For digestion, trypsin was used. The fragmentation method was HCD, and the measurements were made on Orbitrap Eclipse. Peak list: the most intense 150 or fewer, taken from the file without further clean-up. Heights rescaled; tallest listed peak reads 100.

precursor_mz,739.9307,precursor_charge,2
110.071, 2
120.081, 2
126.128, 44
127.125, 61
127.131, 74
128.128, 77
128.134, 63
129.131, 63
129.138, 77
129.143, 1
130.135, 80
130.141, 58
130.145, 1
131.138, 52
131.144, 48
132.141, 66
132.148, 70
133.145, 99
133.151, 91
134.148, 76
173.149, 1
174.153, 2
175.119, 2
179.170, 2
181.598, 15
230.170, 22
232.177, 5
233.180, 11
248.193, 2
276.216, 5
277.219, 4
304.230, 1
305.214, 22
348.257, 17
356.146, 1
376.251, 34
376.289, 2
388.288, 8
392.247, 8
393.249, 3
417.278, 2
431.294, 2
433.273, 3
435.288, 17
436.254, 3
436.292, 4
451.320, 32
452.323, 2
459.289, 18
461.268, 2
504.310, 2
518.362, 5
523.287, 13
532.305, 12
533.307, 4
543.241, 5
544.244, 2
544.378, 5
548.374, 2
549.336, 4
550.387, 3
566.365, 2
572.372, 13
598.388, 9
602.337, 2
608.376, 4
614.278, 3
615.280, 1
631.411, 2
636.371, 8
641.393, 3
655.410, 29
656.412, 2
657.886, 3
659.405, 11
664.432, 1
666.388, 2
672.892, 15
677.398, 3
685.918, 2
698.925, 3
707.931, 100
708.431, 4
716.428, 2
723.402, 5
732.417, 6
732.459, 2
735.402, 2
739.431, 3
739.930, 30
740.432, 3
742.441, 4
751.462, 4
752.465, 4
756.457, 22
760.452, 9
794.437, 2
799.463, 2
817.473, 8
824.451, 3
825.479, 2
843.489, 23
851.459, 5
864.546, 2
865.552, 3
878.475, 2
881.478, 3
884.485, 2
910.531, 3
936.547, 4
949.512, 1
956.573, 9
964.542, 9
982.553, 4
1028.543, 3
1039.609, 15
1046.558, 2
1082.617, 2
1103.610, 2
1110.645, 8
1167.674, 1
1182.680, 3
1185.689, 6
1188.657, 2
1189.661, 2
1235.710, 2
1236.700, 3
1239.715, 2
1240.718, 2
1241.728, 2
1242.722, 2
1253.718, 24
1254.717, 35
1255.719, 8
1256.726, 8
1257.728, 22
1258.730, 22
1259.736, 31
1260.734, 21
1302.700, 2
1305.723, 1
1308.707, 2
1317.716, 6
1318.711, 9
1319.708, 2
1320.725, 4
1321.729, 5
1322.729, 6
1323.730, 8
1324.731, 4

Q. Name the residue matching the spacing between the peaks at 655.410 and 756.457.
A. Gap 101.047: threonine (T), residue mass 101.048.

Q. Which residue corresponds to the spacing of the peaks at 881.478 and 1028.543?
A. The gap equals 147.065 and corresponds to phenylalanine (F), which has a residue mass of 147.068.

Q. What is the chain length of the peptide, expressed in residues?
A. The peptide is 8 residues long.

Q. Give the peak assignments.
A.
707.931  prec-CH4SO++
133.145  tag reporter
133.151  tag reporter
130.135  tag reporter
129.138  tag reporter
128.128  tag reporter
134.148  tag reporter
127.131  tag reporter
132.148  tag reporter
132.141  tag reporter
128.134  tag reporter
129.131  tag reporter
127.125  tag reporter
130.141  tag reporter
131.138  tag reporter
131.144  tag reporter
126.128  tag reporter
376.251  b1
451.320  y1
739.930  prec++
655.410  y3
843.489  y5
756.457  y4
305.214  intact tag
459.289  b2-CH4SO
348.257  a1
1039.609  y7-CH4SO
572.372  b3-CH4SO
523.287  b2
659.405  b4-CH4SO
598.388  y2
760.452  b5-CH4SO
956.573  y6
964.542  b7-CH4SO
817.473  b6-CH4SO
636.371  b3
723.402  b4
708.431  prec-CH4SO++ M+1
608.376  a3
881.478  b6
740.432  prec++ M+1
1028.543  b7
824.451  b5
1103.610  y7
452.323  y1 M+1
656.412  y3 M+1
825.479  y5-H2O
120.081  immonium F
130.145  tag reporter
129.143  tag reporter

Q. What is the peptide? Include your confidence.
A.
* [TMTpro]-AM[Oxidation]LSTGFK[TMTpro] (99%)

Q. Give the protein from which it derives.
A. Carbamoyl-phosphate synthase [ammonia], mitochondrial (Cps1, Q8C196), residues 1349 to 1356; number of other genes with the same peptide: 1.